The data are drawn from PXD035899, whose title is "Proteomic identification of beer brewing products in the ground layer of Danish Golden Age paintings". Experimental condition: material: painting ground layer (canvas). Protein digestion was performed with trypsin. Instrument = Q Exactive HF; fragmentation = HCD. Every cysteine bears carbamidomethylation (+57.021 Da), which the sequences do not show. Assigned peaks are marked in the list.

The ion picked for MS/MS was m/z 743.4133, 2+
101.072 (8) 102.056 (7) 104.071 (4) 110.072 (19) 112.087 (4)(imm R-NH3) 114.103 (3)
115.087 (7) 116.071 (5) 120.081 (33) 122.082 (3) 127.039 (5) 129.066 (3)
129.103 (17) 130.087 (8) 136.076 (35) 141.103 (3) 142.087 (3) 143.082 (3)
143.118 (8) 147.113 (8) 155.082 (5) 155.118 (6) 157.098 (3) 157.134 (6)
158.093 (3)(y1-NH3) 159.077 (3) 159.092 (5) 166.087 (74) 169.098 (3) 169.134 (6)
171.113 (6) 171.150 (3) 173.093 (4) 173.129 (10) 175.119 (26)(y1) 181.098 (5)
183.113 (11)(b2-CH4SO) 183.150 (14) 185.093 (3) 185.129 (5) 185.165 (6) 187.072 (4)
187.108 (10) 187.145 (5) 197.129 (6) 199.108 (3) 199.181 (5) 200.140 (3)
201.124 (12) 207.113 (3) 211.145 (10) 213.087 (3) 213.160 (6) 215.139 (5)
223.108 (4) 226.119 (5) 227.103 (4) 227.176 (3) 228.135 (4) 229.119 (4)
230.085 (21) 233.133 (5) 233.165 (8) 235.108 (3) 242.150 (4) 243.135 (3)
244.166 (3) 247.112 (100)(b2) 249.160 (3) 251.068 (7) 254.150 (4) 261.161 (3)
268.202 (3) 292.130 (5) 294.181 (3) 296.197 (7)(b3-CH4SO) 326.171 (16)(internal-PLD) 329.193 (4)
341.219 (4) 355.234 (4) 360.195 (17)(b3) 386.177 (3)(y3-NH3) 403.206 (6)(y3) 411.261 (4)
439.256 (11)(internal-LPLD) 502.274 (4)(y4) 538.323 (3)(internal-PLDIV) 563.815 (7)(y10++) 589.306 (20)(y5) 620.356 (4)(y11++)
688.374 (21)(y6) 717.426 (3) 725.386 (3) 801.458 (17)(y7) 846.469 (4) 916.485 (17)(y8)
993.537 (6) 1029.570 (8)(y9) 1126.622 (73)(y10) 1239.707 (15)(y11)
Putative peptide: VM(+15.99)LPLDIVSVNNR, probability 99%
Error: +6.7 ppm
Intensity explained: 42%
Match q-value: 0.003
Order not shown by the fragments: V1-M2